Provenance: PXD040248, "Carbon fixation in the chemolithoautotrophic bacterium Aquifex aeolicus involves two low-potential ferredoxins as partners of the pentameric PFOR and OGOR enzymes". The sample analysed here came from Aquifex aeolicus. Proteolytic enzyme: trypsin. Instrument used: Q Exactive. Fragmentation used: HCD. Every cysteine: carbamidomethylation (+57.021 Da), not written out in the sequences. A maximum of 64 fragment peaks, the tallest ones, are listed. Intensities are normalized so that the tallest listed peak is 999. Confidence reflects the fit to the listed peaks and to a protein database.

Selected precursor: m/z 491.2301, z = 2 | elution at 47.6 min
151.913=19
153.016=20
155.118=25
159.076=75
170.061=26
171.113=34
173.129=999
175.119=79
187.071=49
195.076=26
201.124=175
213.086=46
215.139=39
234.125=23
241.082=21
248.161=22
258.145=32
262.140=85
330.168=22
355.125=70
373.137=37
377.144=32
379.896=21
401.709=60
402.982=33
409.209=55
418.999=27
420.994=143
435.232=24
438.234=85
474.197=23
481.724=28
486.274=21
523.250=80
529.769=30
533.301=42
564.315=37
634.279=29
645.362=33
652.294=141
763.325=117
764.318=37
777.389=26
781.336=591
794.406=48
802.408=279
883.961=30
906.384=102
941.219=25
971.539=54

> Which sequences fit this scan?
1. SLEENFDK 99%

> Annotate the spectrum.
{"a2": 173.129, "y6": 781.336, "b2": 201.124, "y5": 652.294, "y6-H2O": 763.325, "y2": 262.140, "y4": 523.250, "int(EEN-H2O)": 355.125, "y3": 409.209, "y6-NH3": 764.318, "int(EEN)": 373.137, "int(NFD)": 377.144, "y5-H2O": 634.279, "b3": 330.168}

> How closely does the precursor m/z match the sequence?
Since the calculated m/z is 491.2298, the error works out to +0.6 ppm.

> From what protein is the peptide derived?
Uncharacterized protein aq_255 (aq_255, O66616), residues 131 to 138.

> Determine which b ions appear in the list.
b2 and b3.